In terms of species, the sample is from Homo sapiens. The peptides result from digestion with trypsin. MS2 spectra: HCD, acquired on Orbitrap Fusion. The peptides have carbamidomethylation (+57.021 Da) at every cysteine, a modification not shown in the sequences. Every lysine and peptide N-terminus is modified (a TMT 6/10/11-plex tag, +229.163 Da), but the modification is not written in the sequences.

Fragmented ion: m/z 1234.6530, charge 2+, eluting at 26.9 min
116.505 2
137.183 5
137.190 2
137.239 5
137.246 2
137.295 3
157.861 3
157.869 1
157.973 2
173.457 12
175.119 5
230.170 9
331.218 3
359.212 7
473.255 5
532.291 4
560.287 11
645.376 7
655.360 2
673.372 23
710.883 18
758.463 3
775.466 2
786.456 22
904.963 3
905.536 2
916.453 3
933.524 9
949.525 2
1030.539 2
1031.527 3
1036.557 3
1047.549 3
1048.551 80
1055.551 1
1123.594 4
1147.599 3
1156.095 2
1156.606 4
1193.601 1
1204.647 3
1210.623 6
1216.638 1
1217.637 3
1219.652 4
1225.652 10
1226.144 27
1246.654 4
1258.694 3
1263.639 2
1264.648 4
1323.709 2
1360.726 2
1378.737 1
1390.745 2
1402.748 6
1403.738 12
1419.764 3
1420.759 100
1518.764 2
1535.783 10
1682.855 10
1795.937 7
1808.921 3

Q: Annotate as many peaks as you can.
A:
1420.76	y11
1048.55	b7
1226.14	p-NH3^2+
673.37	b4
786.46	b5
710.88	y11^2+
1403.74	y11-NH3
560.29	b3
1225.65	p-H2O^2+
1682.86	y13
1535.78	y12
933.52	b6
230.17	whole tag
645.38	a4
359.21	b1
1795.94	y14
1402.75	y11-H2O
1210.62	y9
473.26	b2
175.12	y1
532.29	a3
1123.59	y8
1031.53	b7-NH3
1147.60	b17^2+
1036.56	y7
1258.69	b9
331.22	a1
758.46	a5
1323.71	y10
949.53	y6
1518.76	y12-NH3
1030.54	b7-H2O
655.36	b4-H2O
775.47	y4
1193.60	y9-NH3
1055.55	y17^2+

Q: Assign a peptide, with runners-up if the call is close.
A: ENSLLFDPLSSSSSNKER, 99%

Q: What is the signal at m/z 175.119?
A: Peak at m/z 175.119, assigned y1: the last residue (R), charge 1+.

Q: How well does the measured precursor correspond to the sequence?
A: We calculate m/z 1234.6553, so the error is -1.9 ppm.

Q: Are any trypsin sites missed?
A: The enzyme failed to cut after K16, giving a count of 1.

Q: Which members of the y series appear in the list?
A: y1, y4, y6, y7, y8, y9, y10, y11, y12, y13, y14 and y17.